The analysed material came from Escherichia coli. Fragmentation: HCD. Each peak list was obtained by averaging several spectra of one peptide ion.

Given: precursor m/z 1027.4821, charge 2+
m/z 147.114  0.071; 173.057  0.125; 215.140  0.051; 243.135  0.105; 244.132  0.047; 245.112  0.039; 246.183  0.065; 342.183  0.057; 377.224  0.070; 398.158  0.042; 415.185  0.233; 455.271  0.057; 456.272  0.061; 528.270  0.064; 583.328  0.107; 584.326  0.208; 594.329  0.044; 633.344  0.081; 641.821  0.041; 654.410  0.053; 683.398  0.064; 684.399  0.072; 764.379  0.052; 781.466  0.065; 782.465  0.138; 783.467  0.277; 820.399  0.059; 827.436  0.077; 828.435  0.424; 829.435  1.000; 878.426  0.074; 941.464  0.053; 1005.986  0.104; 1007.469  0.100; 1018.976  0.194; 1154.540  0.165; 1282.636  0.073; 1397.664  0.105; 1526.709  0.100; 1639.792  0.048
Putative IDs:
1. [Carbamyl]-EIELEDKFENMGAQMVK 0.99
PTMs: carbamylation on the N-terminus; Formula: C87H140N22O31S2; Monoisotopic mass: 2052.9496 Da; Bond coverage: 13 of 16; Protein match: Chaperonin GroEL (groEL, P0A6F5); Protein's organism: Escherichia coli; Residues the ladder does not order: I2-E3, G12-Q14
Fragment annotation:
* 147.114 = y1
* 246.183 = y2
* 377.224 = y3
* 633.344 = y6
* 764.379 = y7
* 878.426 = y8
* 1007.469 = y9
* 1154.540 = y10
* 1282.636 = y11
* 641.821 = y11 2+
* 1397.664 = y12
* 1526.709 = y13
* 1639.792 = y14
* 820.399 = y14 2+
* 941.464 = y16 2+
* 173.057 = b1
* 415.185 = b3
* 528.270 = b4
* 1018.976 = parent-NH3 2+